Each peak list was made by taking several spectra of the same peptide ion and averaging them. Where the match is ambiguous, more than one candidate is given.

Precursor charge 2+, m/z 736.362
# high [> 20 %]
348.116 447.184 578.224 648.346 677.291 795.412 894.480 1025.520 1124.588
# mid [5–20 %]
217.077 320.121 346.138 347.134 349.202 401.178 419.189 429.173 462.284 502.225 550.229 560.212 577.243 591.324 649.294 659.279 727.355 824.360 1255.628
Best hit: TN[Deamidated]MVMVFGEITTK (99%)
Molecular formula: C64H106N14O21S2 | Bonds covered: 9 of 12 | Stretches of unproven order: T1-N2, T11-K13
Annotated peaks:
y7: 795.41
y9: 1025.52
y8: 894.48
y6: 648.35
y10: 1124.59
b4: 447.18
b3: 348.12
b6: 677.29
b5: 578.22
a4: 419.19
a3: 320.12
y3: 349.20
b4-H2O: 429.17
b5-H2O: 560.21
y4: 462.28
a6: 649.29
b2: 217.08
b6-H2O: 659.28
a5: 550.23
y5: 591.32
b7: 824.36
precursor-H2O^2+: 727.36
internal N[Deamidated]MV: 346.14
y11: 1255.63

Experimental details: Sample source (organism): Zea mays. Fragmentation used: CID.